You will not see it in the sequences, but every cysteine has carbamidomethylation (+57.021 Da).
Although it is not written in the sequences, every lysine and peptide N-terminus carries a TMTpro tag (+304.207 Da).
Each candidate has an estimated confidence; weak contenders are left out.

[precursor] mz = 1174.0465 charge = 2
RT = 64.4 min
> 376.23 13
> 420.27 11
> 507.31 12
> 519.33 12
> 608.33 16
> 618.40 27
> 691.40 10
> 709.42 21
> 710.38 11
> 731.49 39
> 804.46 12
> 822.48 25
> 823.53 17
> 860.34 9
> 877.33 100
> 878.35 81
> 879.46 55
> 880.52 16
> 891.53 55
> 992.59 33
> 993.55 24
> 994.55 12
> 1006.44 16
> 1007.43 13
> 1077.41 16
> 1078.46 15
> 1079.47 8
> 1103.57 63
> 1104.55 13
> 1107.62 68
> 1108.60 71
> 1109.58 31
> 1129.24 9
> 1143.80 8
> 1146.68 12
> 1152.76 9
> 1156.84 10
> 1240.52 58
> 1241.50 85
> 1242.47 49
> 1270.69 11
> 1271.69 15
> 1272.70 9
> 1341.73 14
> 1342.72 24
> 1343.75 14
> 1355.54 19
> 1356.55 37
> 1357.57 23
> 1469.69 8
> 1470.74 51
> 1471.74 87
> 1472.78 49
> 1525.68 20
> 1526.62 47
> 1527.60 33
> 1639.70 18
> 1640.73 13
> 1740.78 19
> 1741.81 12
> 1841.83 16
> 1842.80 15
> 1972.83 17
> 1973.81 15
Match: AMTTLGIDYAEPSCADDGR 0.99
Mods: only the fixed ones; Formula: C91[13C]7H156N24[15N]2O36S2; Calculated monoisotopic mass: 2346.0793 Da; Error: -0.3 ppm; Intensity explained: 34%
Matched peaks:
* 376.23 = b1+
* 507.31 = b2+
* 608.33 = b3+
* 691.40 = b4-H2O+
* 709.42 = b4+
* 710.38 = b4+ isotope
* 804.46 = b5-H2O+
* 822.48 = b5+
* 823.53 = b5+ isotope
* 860.34 = y8-NH3+
* 877.33 = y8+
* 992.59 = b7+
* 993.55 = b7+ isotope
* 1006.44 = y9+
* 1007.43 = y9+ isotope
* 1077.41 = y10+
* 1107.62 = b8+
* 1240.52 = y11+
* 1270.69 = b9+
* 1341.73 = b10+
* 1355.54 = y12+
* 1470.74 = b11+
* 1525.68 = y14+

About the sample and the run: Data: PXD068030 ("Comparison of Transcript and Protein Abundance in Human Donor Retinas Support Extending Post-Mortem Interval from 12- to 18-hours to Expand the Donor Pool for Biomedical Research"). The material is from Homo sapiens. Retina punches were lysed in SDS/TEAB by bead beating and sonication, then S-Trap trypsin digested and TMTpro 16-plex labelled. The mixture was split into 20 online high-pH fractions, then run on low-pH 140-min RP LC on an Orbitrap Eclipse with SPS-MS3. Experimental condition: material: retina (macular punch inferior to fovea); mixed in multiplex: post-mortem interval 12 h and 18 h, 7 donors; fraction: high pH fraction 21% acetonitrile. The proteins underwent trypsin digestion. Instrument used: Orbitrap Eclipse. Fragmentation used: CID. Fragment m/z values are accurate only to about 0.5.